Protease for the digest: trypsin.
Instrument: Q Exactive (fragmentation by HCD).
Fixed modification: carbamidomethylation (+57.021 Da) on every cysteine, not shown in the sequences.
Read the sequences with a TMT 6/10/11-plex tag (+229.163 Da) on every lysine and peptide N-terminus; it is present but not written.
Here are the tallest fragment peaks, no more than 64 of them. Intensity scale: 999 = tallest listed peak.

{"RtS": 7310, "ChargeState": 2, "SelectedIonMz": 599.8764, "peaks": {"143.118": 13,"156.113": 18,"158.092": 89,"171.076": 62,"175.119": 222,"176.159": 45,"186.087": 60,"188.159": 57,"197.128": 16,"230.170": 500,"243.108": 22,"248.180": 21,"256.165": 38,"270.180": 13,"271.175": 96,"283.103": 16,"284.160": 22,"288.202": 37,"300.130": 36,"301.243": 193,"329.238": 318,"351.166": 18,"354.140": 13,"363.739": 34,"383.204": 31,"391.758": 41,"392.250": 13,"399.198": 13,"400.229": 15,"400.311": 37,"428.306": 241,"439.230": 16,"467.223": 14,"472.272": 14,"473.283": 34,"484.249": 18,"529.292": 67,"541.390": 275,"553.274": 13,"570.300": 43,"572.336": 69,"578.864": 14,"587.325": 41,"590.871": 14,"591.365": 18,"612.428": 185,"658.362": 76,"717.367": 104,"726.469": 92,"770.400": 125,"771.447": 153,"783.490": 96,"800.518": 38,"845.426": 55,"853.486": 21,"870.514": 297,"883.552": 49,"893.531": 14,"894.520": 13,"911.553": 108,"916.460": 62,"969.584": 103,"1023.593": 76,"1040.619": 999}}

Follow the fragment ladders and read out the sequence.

The neutral mass is 1197.738 Da for the 2+ precursor at m/z 599.8764.

y series, C-terminal residue first, counted from water plus a proton (19.018):
y1 175.119: +156.101 = R
y2 288.202: +113.083 = L/I
y4 473.283: +185.081 = possibly A + N, or G + Q
y5 587.325: +114.042 = N
y6 658.362: +71.037 = A
y7 771.447: +113.085 = L/I
y8 870.514: +99.067 = V
Subtracting the last y ion from MH+: 328.23 = V with the terminal +229.16

For the b series, read from the N-terminus and start from a proton (1.007):
b1 329.238: +328.231 = V with the terminal +229.16
b2 428.306: +99.068 = V
b3 541.390: +113.084 = L/I
b4 612.428: +71.038 = A
b5 726.469: +114.041 = N
b6 783.490: +57.021 = G
b7 911.553: +128.063 = Q
Going from the last b ion to the whole peptide (MH+ minus water): 269.18 = possibly L/I + R

The matching peptide is VVLANGQIR; 1197.740 Da is its calculated mass. The ladders do not distinguish L from I.

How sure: very high
What each peak is:
  158.092 y1-NH3
  175.119 y1
  186.087 int(AN)
  230.170 cleaved tag
  243.108 int(ANG)
  271.175 y2-NH3
  288.202 y2
  300.130 int(NGQ)
  301.243 a1
  329.238 b1
  400.311 a2
  428.306 b2
  473.283 y4
  541.390 b3
  570.300 y5-NH3
  587.325 y5
  590.871 precursor-H2O²⁺
  591.365 precursor-NH3²⁺
  612.428 b4
  658.362 y6
  726.469 b5
  771.447 y7
  783.490 b6
  853.486 y8-NH3
  870.514 y8
  883.552 a7
  893.531 b7-H2O
  894.520 b7-NH3
  911.553 b7